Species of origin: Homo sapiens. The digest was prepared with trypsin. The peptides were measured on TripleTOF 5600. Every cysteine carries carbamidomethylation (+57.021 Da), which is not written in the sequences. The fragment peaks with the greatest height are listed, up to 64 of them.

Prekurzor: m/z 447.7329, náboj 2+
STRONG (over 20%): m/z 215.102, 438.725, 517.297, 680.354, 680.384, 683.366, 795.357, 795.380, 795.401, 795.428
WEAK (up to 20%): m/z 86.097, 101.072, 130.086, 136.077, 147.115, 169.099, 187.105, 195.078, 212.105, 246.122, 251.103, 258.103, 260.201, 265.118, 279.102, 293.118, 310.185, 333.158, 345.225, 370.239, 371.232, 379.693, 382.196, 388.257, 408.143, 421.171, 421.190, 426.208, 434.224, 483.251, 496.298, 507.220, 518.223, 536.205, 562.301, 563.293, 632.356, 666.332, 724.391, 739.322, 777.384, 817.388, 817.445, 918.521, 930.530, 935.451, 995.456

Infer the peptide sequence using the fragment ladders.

A neutral mass of 893.451 Da follows from the precursor at m/z 447.7329 with charge 2+.

y ions read from the C-terminal end; the starting point is water plus a proton (19.018):
y1 147.115: +128.097 = K
y2 260.201: +113.086 = L/I
y3 388.257: +128.056 = Q
y4 517.297: +129.040 = E
y5 680.354: +163.057 = Y
y6 795.380: +115.026 = D
MH+ exceeds the last y ion by 99.08, corresponding to V

Match: VDYEQIK, calculated mass 893.449 Da. The mass differences alone cannot distinguish L from I.

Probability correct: 99%
Peak assignments: {"86.10": "L/I immonium", "101.07": "Q immonium", "130.09": "y_1-NH3", "136.08": "Y immonium", "147.12": "y_1", "187.11": "a_2", "215.10": "b_2", "260.20": "y_2", "371.23": "y_3-NH3", "388.26": "y_3", "421.17": "internal YEQ", "438.73": "prec-H2O 2+", "517.30": "y_4", "680.35": "y_5", "777.38": "y_6-H2O", "795.38": "y_6"}